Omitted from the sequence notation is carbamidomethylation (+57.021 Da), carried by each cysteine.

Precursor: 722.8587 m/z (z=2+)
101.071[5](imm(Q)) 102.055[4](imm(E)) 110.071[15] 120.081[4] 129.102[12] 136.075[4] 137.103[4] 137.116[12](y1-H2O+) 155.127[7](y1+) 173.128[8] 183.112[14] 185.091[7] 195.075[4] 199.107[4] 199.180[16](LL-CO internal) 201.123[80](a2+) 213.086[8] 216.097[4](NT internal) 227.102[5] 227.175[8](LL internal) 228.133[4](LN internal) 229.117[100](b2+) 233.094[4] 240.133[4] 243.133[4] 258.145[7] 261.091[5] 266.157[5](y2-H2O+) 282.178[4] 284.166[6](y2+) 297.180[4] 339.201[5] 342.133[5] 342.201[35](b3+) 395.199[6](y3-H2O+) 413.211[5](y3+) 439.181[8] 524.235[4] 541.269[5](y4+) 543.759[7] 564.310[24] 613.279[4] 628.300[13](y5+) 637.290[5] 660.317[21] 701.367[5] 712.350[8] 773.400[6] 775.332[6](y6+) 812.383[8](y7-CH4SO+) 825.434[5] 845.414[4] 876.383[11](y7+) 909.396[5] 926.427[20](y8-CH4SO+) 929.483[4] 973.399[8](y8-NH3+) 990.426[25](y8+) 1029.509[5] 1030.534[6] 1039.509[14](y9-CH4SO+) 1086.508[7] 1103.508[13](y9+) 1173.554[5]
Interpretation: DLLLNTM[+15.9949]SQEEK[+8.0142] (confident)
PTMs: oxidation on M7 and a heavy SILAC label on K12; Formula: C53[13C]6H101N13[15N]2O24S; Matched intensity: 61%; Bond coverage: 10 of 11; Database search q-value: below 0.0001; Protein: DNA-dependent protein kinase catalytic subunit (PRKDC, P78527); Residues the ladder does not order: D1-L2

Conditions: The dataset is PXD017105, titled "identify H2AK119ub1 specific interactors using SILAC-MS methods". The sample analysed here came from Homo sapiens. Sample details: strain: HEK293T; material: nuclear extract pull-down; extract: mononucleosome pull-down, in-gel digest; bait: H2AK119ub1 mononucleosome and unmodified H2A mononucleosome mixed. Cleavage enzyme: trypsin. Mass spectrometer Q Exactive, fragmentation HCD.